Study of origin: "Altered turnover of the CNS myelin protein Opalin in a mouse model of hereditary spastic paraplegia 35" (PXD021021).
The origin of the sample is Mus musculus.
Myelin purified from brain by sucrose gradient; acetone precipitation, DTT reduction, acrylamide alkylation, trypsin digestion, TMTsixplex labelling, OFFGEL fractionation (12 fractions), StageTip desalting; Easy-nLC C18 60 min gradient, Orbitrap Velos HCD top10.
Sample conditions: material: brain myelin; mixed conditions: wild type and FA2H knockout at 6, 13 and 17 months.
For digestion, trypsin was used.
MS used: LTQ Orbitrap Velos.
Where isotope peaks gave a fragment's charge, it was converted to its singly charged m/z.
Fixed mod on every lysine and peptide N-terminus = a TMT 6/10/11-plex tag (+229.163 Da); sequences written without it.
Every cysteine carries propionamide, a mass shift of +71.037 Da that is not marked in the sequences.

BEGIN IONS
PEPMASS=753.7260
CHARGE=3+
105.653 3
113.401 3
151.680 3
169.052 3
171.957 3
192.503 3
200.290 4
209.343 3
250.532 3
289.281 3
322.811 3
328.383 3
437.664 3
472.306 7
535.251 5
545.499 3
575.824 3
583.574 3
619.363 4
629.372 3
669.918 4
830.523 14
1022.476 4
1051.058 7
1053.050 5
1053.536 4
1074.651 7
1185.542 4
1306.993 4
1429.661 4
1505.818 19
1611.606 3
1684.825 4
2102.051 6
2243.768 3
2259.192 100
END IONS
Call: KGADIMYTGTLDCWR
Conf.: 90%
Alternative assignments: none
Modified residues: only the fixed ones | Monoisotopic mass: 2258.1593 Da | Error: -1.4 ppm | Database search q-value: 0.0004 | Protein match: ADP/ATP translocase 1 (Slc25a4, P48962) | Location: 245-259 | Precursor neutral mass: 2258.156 Da | Order taken from the database: K1-D4, T8-D12, C13-R15
Assignments: y3 +CWR 535.251 | y8 1022.476 | y9 +Y 1185.542 | y11 +IM 1429.661 | b4 830.523 | b5++ +I 472.306 | b6 +M 1074.651 | b7++ +Y 619.363 | prec 2259.192